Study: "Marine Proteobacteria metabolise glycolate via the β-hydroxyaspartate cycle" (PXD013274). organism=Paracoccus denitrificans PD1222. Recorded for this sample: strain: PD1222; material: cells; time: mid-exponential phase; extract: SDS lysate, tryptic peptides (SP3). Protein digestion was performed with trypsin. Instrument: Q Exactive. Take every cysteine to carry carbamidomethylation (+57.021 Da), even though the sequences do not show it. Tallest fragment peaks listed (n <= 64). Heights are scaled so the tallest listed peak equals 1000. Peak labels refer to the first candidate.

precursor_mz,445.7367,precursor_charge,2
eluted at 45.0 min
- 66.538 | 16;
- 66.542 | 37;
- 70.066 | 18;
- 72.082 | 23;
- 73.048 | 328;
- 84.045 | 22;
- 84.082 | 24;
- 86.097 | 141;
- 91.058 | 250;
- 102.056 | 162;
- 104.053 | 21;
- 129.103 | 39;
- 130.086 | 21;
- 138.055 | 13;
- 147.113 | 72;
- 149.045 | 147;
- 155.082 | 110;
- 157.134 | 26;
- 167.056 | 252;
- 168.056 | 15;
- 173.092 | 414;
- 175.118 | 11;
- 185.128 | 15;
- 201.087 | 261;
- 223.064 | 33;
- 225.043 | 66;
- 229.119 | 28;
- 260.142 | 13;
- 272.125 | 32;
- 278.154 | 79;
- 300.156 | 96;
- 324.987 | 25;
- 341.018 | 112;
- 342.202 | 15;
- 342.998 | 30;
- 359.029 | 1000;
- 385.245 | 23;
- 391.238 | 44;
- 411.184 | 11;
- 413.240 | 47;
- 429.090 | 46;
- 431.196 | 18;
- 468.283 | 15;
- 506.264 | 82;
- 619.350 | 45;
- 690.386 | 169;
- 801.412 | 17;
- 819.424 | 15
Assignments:
y1+ +K	147.113
y2+ +M	278.154
y3+ +L	391.238
y4+ +D	506.264
y5+ +I	619.350
y6+ +A	690.386
y7+ +E	819.424
b2+ +AE	201.087
b3+ +A	272.125
y1-H2O+	129.103
y1-NH3+	130.086
y2-H2O+	260.142
y7-H2O+	801.412
a2+	173.092
internal AID	300.156
internal IDL	342.202
internal AIDL	413.240
imm E-H2O	84.045
imm K-NH3	84.082
imm L/I	86.097
imm E	102.056
imm M	104.053
Candidate peptides:
1. AEAIDLMK: confident, 99%
Modified residues: none
Molecular formula: C38H67N9O13S
Theoretical neutral mass: 889.4579 Da
Error: +1.1 ppm
Matched intensity: 41%
Taxon: Paracoccus denitrificans
Precursor neutral mass: 889.459 Da
Stretches of unproven order: none